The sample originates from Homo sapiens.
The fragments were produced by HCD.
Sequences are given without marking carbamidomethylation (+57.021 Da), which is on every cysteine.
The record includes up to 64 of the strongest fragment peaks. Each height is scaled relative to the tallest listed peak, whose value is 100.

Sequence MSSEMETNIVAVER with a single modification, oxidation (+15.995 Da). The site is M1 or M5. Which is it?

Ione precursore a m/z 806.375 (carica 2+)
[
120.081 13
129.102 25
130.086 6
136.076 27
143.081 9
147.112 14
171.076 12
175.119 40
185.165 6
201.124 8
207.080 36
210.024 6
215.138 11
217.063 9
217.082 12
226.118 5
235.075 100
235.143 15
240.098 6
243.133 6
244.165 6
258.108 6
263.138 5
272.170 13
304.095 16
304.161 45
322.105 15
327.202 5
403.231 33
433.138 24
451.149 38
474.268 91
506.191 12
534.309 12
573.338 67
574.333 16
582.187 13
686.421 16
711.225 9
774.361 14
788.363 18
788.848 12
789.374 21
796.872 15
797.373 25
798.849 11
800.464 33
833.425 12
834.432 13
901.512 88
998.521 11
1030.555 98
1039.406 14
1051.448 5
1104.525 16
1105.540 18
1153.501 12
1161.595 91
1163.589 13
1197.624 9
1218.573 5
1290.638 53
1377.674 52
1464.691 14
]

The fragment evidence, b2 at 235.075, y10 at 1161.595 and y11 at 1290.638, agrees with M1 but not with M5. The modification is located at M1, i.e. M(ox)SSEMETNIVAVER.

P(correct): 99%
Annotated peaks:
171.076 b2-CH4SO
175.119 y1
207.080 a2
217.063 b2-H2O
217.082 SE internal
235.075 b2
258.108 b3-CH4SO
304.095 b3-H2O
304.161 y2
322.105 b3
327.202 NIV internal
403.231 y3
433.138 b4-H2O
451.149 b4
474.268 y4
573.338 y5
582.187 b5
686.421 y6
797.373 precursor-H2O++
800.464 y7
901.512 y8
1030.555 y9
1039.406 b9
1161.595 y10
1290.638 y11
1377.674 y12
1464.691 y13